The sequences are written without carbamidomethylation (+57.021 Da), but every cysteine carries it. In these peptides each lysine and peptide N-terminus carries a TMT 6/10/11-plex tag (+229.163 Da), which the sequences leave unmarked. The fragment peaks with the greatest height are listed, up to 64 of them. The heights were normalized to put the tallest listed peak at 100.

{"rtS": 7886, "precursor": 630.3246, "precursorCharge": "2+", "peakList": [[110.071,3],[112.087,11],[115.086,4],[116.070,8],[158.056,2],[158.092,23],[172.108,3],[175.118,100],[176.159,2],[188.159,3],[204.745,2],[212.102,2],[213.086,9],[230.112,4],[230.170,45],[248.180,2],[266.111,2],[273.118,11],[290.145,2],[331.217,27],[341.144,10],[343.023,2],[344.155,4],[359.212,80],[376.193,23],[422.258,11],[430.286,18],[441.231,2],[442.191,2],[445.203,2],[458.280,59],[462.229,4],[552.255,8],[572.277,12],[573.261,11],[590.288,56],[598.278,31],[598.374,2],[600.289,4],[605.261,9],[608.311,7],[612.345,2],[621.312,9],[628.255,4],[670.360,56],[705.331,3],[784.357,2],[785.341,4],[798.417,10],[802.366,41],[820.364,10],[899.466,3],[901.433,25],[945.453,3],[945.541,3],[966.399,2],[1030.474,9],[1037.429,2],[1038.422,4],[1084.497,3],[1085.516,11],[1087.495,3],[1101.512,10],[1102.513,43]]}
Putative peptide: EVPDQTADR (prob. 99%)
Modifications: only the fixed ones; Elemental formula: C49[13C]4H87N14[15N]O20; Calculated monoisotopic mass: 1258.6356 Da; Protein's organism: Chlamydomonas reinhardtii; Measured neutral mass: 1258.635 Da; Order not shown by the fragments: P3-D4
Matched peaks: {"175.118": "y1", "290.145": "y2", "462.229": "y4", "590.288": "y5", "802.366": "y7", "901.433": "y8", "359.212": "b1", "458.280": "b2", "670.360": "b4", "798.417": "b5", "899.466": "b6", "158.092": "y1-17", "273.118": "y2-17", "344.155": "y3-17", "445.203": "y4-17", "572.277": "y5-18", "573.261": "y5-17", "784.357": "y7-18", "785.341": "y7-17", "331.217": "a1", "430.286": "a2", "621.312": "p-18^2", "212.102": "int. QT-18", "213.086": "int. PD", "230.112": "int. QT", "341.144": "int. PDQ", "442.191": "int. PDQT", "628.255": "int. PDQTAD", "112.087": "immonium R-17", "230.170": "whole tag"}

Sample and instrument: The sample was obtained from Chlamydomonas reinhardtii. The sample: method: TMT 6-plex, Q Exactive Plus. Cleaved with trypsin. Fragmented by HCD.